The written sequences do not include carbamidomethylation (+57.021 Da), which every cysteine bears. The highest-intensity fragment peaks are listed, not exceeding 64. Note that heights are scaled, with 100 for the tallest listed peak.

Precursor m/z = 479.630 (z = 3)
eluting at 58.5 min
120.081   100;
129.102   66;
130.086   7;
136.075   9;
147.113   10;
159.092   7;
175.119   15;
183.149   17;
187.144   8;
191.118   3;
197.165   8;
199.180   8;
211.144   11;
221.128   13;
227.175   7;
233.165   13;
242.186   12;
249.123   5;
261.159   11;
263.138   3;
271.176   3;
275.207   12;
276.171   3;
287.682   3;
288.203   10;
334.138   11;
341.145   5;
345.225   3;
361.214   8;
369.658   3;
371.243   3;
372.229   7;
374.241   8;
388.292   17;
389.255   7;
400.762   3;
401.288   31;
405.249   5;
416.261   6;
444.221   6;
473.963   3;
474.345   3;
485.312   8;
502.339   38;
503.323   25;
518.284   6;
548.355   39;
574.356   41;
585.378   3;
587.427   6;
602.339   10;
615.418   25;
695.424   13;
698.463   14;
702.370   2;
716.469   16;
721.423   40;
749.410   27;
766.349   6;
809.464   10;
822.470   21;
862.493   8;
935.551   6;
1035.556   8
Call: KFLLLTFADLKK (0.90)
Mods: none
Molecular formula: C71H117N15O16
Calculated monoisotopic mass: 1435.8803 Da
Bond coverage: 10 of 11
Taxon: Homo sapiens
Neutral mass: 1435.868 Da
Identified fragments: 120.081 Imm-F | 129.102 y1-18 | 130.086 y1-17 | 147.113 y1 | 199.180 int(LL-28) | 221.128 int(TF-28) | 227.175 int(LL) | 233.165 int(FL-28) | 242.186 int(LK) | 249.123 int(TF) | 261.159 int(FL) | 275.207 y2 | 276.171 b2 | 287.682 y5^2 | 334.138 int(FAD) | 361.214 y6^2 | 371.243 b3-18 | 372.229 b3-17 | 374.241 int(FLL) | 388.292 y3 | 389.255 b3 | 473.963 prec-17^3 | 474.345 a4 | 485.312 b4-17 | 502.339 b4 | 503.323 y4 | 574.356 y5 | 587.427 a5 | 615.418 b5 | 698.463 b6-18 | 716.469 b6 | 721.423 y6 | 822.470 y7 | 935.551 y8

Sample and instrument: Species of origin: Homo sapiens. Method used for fragmentation: HCD.